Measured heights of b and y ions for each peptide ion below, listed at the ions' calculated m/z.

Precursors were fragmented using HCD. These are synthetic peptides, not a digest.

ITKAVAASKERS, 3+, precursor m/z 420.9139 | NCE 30
215.139   16 [b2]; 260.148   3 [y4^2]; 262.151   5 [y2]; 303.664   10 [y5^2]; 328.211   3 [b7^2];
339.182   9 [y6^2]; 374.701   20 [y7^2]; 391.194   19 [y3]; 414.271   2 [b4]; 424.235   21 [y8^2];
459.754   56 [y9^2]; 519.289   16 [y4]; 523.801   92 [y10^2]; 574.325   100 [y11^2]; 606.321   36 [y5];
677.358   37 [y6]; 748.395   59 [y7]; 847.463   31 [y8]; 918.500   52 [y9]

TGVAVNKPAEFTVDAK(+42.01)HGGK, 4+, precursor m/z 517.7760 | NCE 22
131.081   2 [y3^2]; 159.076   10 [b2]; 258.145   13 [b3]; 320.182   2 [y6^2]; 329.182   5 [b4];
427.230   2 [y8^2]; 428.250   2 [b5]; 466.905   3 [y13^3]; 547.618   12 [y15^3]; 580.641   22 [y16^3];
604.320   100 [y17^3]; 637.343   32 [y18^3]; 651.328   2 [y12^2]; 656.350   20 [y19^3]; 699.854   9 [y13^2];
754.384   3 [y7]; 820.923   2 [y15^2]; 853.453   2 [y8]

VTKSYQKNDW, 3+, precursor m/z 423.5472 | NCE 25
201.123   3 [b2]; 205.097   5 [y1]; 320.124   2 [y2]; 532.772   6 [b9^2]; 534.759   20 [y8^2];
562.262   9 [y4]; 585.283   100 [y9^2]; 690.321   3 [y5]; 853.384   3 [y6]; 940.416   14 [y7]

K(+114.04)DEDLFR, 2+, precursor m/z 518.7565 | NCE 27
175.119   31 [y1]; 322.187   36 [y2]; 358.172   34 [b2]; 435.271   42 [y3]; 487.215   15 [b3];
550.298   37 [y4]; 602.242   18 [b4]; 679.341   100 [y5]; 715.326   11 [b5]; 794.368   95 [y6];
862.394   13 [b6]

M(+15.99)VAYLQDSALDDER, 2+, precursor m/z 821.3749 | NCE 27
175.119   5 [y1]; 247.111   63 [b2]; 304.162   24 [y2]; 318.148   100 [b3]; 419.188   11 [y3];
481.212   33 [b4]; 524.731   2 [y9^2]; 534.215   13 [y4]; 581.273   4 [y10^2]; 594.296   16 [b5];
647.299   11 [y5]; 662.804   2 [y11^2]; 698.323   3 [y12^2]; 718.337   10 [y6]; 722.354   5 [b6];
805.369   26 [y7]; 837.381   3 [b7]; 920.396   41 [y8]; 924.413   1 [b8]; 995.450   2 [b9];
1048.454   62 [y9]; 1108.534   1 [b10]; 1161.538   58 [y10]; 1324.602   51 [y11]; 1395.639   45 [y12];
1494.707   2 [y13]

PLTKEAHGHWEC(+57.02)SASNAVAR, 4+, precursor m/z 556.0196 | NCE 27
175.119   8 [y1]; 208.634   2 [y4^2]; 211.144   8 [b2]; 246.156   34 [y2]; 265.656   3 [y5^2];
309.172   8 [y6^2]; 312.192   3 [b3]; 344.690   2 [y7^2]; 345.224   54 [y3]; 416.262   57 [y4];
429.547   21 [b11^3]; 468.222   5 [y9^2]; 482.891   34 [b12^3]; 486.257   10 [b9^2]; 511.902   23 [b13^3];
530.305   64 [y5]; 535.581   11 [b14^3]; 564.591   15 [b15^3]; 569.329   3 [b5]; 579.296   8 [b10^2];
602.606   7 [b16^3]; 617.337   100 [y6]; 626.285   16 [b17^3]; 640.366   3 [b6]; 643.817   39 [b11^2];
670.978   8 [y18^3]; 688.374   16 [y7]; 708.673   8 [y19^3]; 722.823   2 [y13^2]; 723.833   21 [b12^2];
767.349   48 [b13^2]; 775.406   13 [y8]; 802.867   44 [b14^2]; 846.383   23 [b15^2]; 891.392   3 [y16^2];
903.405   15 [b16^2]; 935.436   8 [y9]; 938.923   10 [b17^2]; 971.506   3 [b9]

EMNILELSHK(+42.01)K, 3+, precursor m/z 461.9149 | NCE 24
147.113   1 [y1]; 261.090   2 [b2]; 271.158   2 [y4^2]; 317.218   3 [y2]; 327.700   9 [y5^2];
375.133   2 [b3]; 392.222   21 [y6^2]; 448.764   100 [y7^2]; 454.277   4 [y3]; 505.306   21 [y8^2];
541.309   11 [y4]; 562.327   42 [y9^2]; 627.847   4 [y10^2]; 654.393   12 [y5]; 783.436   8 [y6];
896.520   7 [y7]

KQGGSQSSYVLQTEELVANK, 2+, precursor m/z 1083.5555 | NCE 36
147.113   39 [y1]; 257.161   18 [b2]; 261.156   100 [y2]; 332.193   92 [y3]; 431.261   52 [y4];
458.236   9 [b5]; 511.749   11 [b10^2]; 544.345   18 [y5]; 568.291   12 [b11^2]; 586.294   23 [b6];
632.320   11 [b12^2]; 760.358   11 [b8]; 802.430   9 [y7]; 903.478   20 [y8]; 923.422   36 [b9];
1022.490   86 [b10]; 1135.574   58 [b11]; 1144.621   18 [y10]; 1263.633   20 [b12]; 1493.723   11 [b14];
1909.950   9 [y18]

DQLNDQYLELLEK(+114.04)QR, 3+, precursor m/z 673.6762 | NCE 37
175.119   29 [y1]; 244.093   100 [b2]; 303.178   20 [y2]; 357.177   12 [b3]; 471.220   8 [b4];
545.315   51 [y3]; 586.247   8 [b5]; 674.358   98 [y4]; 714.305   5 [b6]; 787.442   82 [y5];
877.369   11 [b7]; 900.526   72 [y6]; 1029.569   86 [y7]; 1142.653   50 [y8]; 1305.716   22 [y9];
1433.775   3 [y10]; 1548.802   5 [y11]

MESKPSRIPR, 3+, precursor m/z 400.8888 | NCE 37
175.119   53 [y1]; 261.090   7 [b2]; 271.182   2 [y4^2]; 272.172   22 [y2]; 314.698   4 [y5^2];
348.122   1 [b3]; 363.224   85 [y6^2]; 385.256   12 [y3]; 427.272   21 [y7^2]; 470.788   100 [y8^2];
535.309   70 [y9^2]; 628.389   2 [y5]; 725.442   21 [y6]

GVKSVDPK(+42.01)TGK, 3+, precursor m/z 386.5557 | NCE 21
147.113   3 [y1]; 157.097   7 [b2]; 204.134   5 [y2]; 285.192   2 [b3]; 286.674   100 [y5^2];
293.663   10 [b6^2]; 305.182   22 [y3]; 344.187   4 [y6^2]; 372.224   2 [b4]; 427.243   1 [b8^2];
471.293   6 [b5]; 475.287   12 [y4]; 501.285   28 [y9^2]; 572.340   44 [y5]; 586.320   38 [b6];
687.367   3 [y6]; 873.468   2 [y8]

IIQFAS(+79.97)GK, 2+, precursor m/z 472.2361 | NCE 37
147.113   100 [y1]; 204.134   60 [y2]; 227.175   89 [b2]; 355.234   12 [b3]; 371.133   23 [y3];
442.170   7 [y4]; 589.238   32 [y5]

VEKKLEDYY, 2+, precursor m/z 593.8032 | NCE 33
182.081   100 [y1]; 229.118   37 [b2]; 345.145   36 [y2]; 357.213   4 [b3]; 364.221   1 [b6^2];
421.735   22 [b7^2]; 460.171   1 [y3]; 479.748   9 [y7^2]; 485.308   9 [b4]; 503.266   16 [b8^2];
544.269   12 [y8^2]; 598.392   13 [b5]; 702.298   3 [y5]; 727.435   17 [b6]; 830.393   19 [y6];
842.462   27 [b7]; 958.488   38 [y7]; 1005.525   17 [b8]; 1087.531   13 [y8]